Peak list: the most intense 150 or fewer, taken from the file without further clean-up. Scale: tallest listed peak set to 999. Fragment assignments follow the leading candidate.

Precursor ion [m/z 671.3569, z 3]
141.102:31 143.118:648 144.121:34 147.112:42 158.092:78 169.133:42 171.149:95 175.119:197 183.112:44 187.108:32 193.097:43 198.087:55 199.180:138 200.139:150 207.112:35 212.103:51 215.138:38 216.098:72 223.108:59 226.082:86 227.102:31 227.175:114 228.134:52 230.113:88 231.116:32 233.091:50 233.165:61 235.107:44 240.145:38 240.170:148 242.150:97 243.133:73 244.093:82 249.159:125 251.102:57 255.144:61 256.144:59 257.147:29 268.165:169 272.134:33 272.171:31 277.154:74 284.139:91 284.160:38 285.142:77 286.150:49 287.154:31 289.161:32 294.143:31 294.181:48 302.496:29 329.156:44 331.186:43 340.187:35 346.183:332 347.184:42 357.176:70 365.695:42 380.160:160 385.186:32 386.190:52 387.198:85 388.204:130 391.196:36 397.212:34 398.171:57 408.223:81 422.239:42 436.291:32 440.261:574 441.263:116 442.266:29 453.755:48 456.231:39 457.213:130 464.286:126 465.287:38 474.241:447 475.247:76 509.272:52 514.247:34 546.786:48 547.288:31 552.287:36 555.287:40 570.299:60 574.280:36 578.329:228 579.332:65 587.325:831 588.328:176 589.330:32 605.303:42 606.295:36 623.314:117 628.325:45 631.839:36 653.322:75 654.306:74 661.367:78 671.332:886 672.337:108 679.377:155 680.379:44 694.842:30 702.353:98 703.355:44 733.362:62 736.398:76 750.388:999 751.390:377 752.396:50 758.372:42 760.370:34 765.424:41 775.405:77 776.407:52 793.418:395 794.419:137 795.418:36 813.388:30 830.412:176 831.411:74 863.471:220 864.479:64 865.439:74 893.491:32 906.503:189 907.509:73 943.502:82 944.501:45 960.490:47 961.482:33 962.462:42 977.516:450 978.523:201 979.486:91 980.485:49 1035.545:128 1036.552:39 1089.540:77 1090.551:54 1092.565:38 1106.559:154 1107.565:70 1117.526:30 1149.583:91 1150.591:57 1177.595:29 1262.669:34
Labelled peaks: 175.119 = y1 +R, 289.161 = y2 +N, 346.183 = y3 +G, 474.241 = y4 +Q, 587.325 = y5 +L, 750.388 = y6 +Y, 863.471 = y7 +L, 977.516 = y8 +N, 1106.559 = y9 +E, 268.165 = b2 +[+57.0215]-IP, 464.286 = b4 +PV, 578.329 = b5 +N, 679.377 = b6 +T, 793.418 = b7 +N, 906.503 = b8 +L, 1035.545 = b9 +E, 1149.583 = b10 +N, 1262.669 = b11 +L, 158.092 = y1-NH3, 272.134 = y2-NH3, 329.156 = y3-NH3, 456.231 = y4-H2O, 457.213 = y4-NH3, 570.299 = y5-NH3, 733.362 = y6-NH3, 960.490 = y8-NH3, 1089.540 = y9-NH3, 661.367 = b6-H2O, 775.405 = b7-H2O, 143.118 = a1, 240.170 = a2, 436.291 = a4, 765.424 = a7, 198.087 = int(NT-H2O), 200.139 = int(NL-CO), 215.138 = int(LE-CO), 216.098 = int(NT), 226.082 = int(EN-H2O), 228.134 = int(NL), 242.150 = int(LQ), 243.133 = int(LE), 244.093 = int(EN), 249.159 = int(LY-CO), 277.154 = int(LY), 294.181 = int(PPV), 357.176 = int(NLE), 391.196 = int(NLY), 408.223 = int(PPVN), 509.272 = int(PPVNT), 623.314 = int(PPVNTN), 144.121 = a1 isotope, 347.184 = y3 isotope, 465.287 = b4 isotope, 475.247 = y4 isotope, 579.332 = b5 isotope, 588.328 = y5 isotope, 589.330 = y5 2nd isotope, 680.379 = b6 isotope, 751.390 = y6 isotope, 752.396 = y6 2nd isotope, 776.407 = b7-H2O isotope, 794.419 = b7 isotope, 795.418 = b7 2nd isotope, 864.479 = y7 isotope, 907.509 = b8 isotope, 978.523 = y8 isotope, 1036.552 = b9 isotope, 1090.551 = y9-NH3 isotope, 1107.565 = y9 isotope, 1150.591 = b10 isotope
Interpretation: [+57.0215]-IPPVNTNLENLYLQGNR
Confidence: 70%

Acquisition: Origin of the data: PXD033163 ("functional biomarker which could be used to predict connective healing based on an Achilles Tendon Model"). Material from Homo sapiens was analysed. Conditions of this sample: material: Achilles tendon biopsy; clinical group: acute Achilles tendon rupture; method: C18 nanoLC, Q Exactive HF, data-dependent HCD. The proteins had been digested by trypsin. Ions fragmented via HCD.